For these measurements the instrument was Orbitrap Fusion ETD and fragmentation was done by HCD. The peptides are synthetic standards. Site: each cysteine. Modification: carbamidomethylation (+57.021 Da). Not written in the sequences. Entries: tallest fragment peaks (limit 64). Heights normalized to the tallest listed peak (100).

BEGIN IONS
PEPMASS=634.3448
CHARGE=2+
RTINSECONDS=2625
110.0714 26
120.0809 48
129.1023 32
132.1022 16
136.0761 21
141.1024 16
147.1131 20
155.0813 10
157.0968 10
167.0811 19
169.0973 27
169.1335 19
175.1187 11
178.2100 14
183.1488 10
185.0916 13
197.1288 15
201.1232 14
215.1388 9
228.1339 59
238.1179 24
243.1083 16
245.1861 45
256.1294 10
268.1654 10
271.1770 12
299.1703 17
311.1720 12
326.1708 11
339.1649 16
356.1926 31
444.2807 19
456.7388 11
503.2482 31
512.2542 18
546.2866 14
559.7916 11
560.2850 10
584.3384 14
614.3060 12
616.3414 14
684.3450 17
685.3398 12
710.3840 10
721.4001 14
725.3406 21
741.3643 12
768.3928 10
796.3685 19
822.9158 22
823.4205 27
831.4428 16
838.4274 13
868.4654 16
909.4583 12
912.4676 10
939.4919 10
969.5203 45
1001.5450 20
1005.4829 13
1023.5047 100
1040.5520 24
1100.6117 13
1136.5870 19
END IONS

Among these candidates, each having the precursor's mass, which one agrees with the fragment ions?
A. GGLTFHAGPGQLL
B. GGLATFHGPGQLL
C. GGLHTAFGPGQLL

The answer is B.

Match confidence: firm, 99%
Peaks accounted for: 110.07 imm H; 120.08 imm F; 132.10 y1; 155.08 int GP; 228.13 b3; 245.19 y2; 271.18 a4; 299.17 b4; 503.25 b11-H2O^2; 512.25 b11^2; 559.79 b12-H2O^2; 560.29 b12-NH3^2; 584.34 y6; 684.35 b7; 685.34 b7 M+1; 721.40 y7; 741.36 b8; 838.43 b9; 868.47 y8; 969.52 y9; 1005.48 b11-H2O; 1023.50 b11; 1040.55 y10; 1136.59 b12